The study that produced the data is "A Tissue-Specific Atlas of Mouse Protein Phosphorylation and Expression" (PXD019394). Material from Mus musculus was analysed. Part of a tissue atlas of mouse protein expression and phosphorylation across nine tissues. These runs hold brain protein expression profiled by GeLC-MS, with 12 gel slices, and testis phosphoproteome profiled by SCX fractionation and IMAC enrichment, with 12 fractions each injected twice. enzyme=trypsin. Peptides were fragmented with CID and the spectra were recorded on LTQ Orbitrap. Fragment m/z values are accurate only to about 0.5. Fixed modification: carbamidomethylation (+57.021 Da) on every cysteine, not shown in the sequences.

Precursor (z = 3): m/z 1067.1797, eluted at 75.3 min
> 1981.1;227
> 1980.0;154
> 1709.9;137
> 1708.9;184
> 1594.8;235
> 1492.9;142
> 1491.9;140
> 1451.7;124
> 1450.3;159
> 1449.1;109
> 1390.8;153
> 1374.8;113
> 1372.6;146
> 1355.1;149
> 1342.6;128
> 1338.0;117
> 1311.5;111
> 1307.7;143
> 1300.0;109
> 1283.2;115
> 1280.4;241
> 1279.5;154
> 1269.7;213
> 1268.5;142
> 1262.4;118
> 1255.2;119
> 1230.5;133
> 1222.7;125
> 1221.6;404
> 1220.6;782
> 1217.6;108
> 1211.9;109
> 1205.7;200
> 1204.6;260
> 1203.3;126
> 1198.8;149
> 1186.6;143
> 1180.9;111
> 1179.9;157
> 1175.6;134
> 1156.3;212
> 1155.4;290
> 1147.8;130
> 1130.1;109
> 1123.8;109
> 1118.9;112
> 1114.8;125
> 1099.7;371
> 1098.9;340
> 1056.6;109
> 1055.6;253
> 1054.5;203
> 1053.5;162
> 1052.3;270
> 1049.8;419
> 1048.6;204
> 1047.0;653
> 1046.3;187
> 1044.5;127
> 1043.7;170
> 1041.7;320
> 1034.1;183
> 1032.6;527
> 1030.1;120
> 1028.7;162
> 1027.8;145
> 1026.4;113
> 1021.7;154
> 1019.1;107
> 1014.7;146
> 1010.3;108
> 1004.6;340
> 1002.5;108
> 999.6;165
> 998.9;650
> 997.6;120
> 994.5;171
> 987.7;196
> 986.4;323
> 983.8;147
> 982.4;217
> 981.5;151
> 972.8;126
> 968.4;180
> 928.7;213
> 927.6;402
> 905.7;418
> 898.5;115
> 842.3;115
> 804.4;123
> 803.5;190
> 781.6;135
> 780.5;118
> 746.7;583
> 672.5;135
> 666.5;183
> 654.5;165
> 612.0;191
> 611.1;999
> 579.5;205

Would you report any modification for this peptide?
No.

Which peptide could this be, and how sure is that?
GGTSPYNTLIAESVGFNPSSPPVFNSPGSYR, 99%

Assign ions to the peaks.
666.5 [y6], 780.5 [y7], 927.6 [y8], 1220.6 [y11], 611.1 [y11²⁺], 1307.7 [y12], 654.5 [y12²⁺], 1491.9 [y14], 746.7 [y14²⁺], 803.5 [y15²⁺], 905.7 [y17²⁺], 998.9 [y19²⁺], 1098.9 [y21²⁺], 1155.4 [y22²⁺], 1211.9 [y23²⁺], 1262.4 [y24²⁺], 1492.9 [y28²⁺], 1004.6 [b10], 1204.6 [b12], 1390.8 [b14], 1594.8 [b16], 1708.9 [b17], 1980.0 [b20], 986.4 [b10-H2O], 1186.6 [b12-H2O], 981.5 [b20-H2O²⁺], 1030.1 [b21-H2O²⁺], 928.7 [y8 M+1], 1205.7 [b12 M+1], 1221.6 [y11 M+1], 1709.9 [b17 M+1], 1981.1 [b20 M+1]

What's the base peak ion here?
m/z 611.1, ion y11²⁺, the last 11 residues (PPVFNSPGSYR), charge 2+.

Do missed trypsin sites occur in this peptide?
Zero.

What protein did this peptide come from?
Adhesion G protein-coupled receptor L1 (Adgrl1, Q80TR1), residues 1189 to 1219.

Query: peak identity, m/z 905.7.
The ion at m/z 905.7 is y17²⁺, corresponding to the last 17 residues (GFNPSSPPVFNSPGSYR), charge 2+.